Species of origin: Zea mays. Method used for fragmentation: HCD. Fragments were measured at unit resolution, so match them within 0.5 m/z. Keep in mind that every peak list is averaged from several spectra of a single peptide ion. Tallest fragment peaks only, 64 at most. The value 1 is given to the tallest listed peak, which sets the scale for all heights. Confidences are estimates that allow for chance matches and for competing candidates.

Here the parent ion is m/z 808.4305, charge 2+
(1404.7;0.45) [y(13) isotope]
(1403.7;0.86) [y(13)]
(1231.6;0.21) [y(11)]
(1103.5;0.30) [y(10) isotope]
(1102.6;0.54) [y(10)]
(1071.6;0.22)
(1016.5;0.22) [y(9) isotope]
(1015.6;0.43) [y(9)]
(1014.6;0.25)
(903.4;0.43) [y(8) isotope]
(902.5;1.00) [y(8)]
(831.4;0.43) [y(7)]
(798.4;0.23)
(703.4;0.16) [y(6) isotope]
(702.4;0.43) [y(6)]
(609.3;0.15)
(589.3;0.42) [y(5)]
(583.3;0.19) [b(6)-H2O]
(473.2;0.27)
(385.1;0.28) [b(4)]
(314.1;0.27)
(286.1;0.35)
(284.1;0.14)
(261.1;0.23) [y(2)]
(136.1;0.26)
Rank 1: VLGDESIAELLTNNK, probability 99%
PTMs: none; Calculated mass: 1614.8465 Da; Matched intensity: 76%; Bonds covered: 9 of 14; Order not fixed by the main ion series: V1-L2, G3-D4, L11-N13, N14-K15